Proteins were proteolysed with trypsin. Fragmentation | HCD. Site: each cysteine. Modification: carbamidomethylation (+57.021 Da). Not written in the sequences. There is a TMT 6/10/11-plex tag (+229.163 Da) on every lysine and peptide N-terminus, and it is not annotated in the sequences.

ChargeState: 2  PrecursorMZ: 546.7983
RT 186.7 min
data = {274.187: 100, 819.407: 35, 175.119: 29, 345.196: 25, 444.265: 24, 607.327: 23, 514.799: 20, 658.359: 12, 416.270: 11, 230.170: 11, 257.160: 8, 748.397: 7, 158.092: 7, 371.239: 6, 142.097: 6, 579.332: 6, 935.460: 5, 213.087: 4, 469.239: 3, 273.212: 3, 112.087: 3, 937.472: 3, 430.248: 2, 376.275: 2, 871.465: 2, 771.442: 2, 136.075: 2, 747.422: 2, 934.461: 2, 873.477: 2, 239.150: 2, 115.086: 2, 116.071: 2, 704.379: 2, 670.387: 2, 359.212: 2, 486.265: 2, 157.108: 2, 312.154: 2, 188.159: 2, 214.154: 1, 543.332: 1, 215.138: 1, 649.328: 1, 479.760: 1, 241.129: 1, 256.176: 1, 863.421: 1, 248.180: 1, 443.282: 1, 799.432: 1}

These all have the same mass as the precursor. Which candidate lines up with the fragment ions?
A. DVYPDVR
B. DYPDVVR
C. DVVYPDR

A
Matches (b and y ions) = 10 for A, 5 for B and 6 for C.

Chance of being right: 99%
Annotated peaks:
mz,ion
175.12,y1
274.19,y2
486.27,y4
649.33,y5
748.40,y6
345.20,b1
444.27,b2
607.33,b3
704.38,b4
819.41,b5
157.11,y1-H2O
158.09,y1-NH3
256.18,y2-H2O
257.16,y2-NH3
469.24,y4-NH3
416.27,a2
579.33,a3
213.09,int PD
312.15,int PDV
112.09,imm R-NH3
136.08,imm Y
230.17,tag ion